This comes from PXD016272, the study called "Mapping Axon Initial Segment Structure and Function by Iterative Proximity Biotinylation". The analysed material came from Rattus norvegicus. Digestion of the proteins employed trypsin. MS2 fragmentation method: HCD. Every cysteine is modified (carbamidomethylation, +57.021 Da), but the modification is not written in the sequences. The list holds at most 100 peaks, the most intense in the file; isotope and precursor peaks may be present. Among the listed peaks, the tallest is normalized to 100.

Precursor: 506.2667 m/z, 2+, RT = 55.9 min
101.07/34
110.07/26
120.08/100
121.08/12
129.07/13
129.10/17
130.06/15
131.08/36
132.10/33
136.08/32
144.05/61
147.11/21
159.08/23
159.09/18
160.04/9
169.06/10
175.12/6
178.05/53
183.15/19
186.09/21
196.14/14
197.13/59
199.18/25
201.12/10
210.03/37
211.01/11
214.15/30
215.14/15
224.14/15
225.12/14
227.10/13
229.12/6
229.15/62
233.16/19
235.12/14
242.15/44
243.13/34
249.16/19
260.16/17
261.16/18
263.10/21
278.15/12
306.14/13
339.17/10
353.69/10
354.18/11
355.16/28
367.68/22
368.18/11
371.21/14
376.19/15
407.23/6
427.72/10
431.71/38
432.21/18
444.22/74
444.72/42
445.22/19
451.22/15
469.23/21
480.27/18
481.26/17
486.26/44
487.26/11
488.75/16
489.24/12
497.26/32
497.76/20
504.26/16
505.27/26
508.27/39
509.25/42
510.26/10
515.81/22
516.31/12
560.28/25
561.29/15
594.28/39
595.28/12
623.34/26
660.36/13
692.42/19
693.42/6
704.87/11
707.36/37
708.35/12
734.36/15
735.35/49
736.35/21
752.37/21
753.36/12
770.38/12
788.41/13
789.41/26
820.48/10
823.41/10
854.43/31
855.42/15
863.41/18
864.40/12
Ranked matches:
* QLSSNTHPK, fair
What each peak is: 101.07 a1, 110.07 immonium H, 129.10 y1-H2O, 147.11 y1, 214.15 a2, 224.14 b2-H2O, 225.12 b2-NH3, 242.15 b2, 497.26 p-H2O 2+, 497.76 p-H2O 2+ isotope, 752.37 y7-H2O, 753.36 y7-NH3, 770.38 y7